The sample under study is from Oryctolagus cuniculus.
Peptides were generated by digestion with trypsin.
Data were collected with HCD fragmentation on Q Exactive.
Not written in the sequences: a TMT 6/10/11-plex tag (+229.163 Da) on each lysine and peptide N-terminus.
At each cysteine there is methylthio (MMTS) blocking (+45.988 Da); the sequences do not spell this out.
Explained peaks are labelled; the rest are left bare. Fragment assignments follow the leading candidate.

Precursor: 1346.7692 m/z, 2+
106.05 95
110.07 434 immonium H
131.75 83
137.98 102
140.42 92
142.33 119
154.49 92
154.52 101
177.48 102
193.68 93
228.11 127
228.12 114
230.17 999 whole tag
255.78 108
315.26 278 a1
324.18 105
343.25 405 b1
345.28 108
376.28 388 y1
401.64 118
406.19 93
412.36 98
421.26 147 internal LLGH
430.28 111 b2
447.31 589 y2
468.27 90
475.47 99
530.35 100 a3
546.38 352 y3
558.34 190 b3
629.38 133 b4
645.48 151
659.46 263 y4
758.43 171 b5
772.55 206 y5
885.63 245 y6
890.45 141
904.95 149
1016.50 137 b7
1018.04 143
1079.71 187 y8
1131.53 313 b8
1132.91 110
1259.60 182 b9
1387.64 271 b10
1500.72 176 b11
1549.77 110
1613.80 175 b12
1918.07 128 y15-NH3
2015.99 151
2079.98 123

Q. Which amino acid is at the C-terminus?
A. K, that is, lysine.

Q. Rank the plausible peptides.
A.
1. ISQAEEEDQQLLGHLLLVAK 0.99

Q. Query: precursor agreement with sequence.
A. The expected m/z is 1346.7679, making the error +1.0 ppm.

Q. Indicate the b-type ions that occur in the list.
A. b1, b2, b3, b4, b5, b7, b8, b9, b10, b11 and b12.

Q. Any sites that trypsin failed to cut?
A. Count: 0.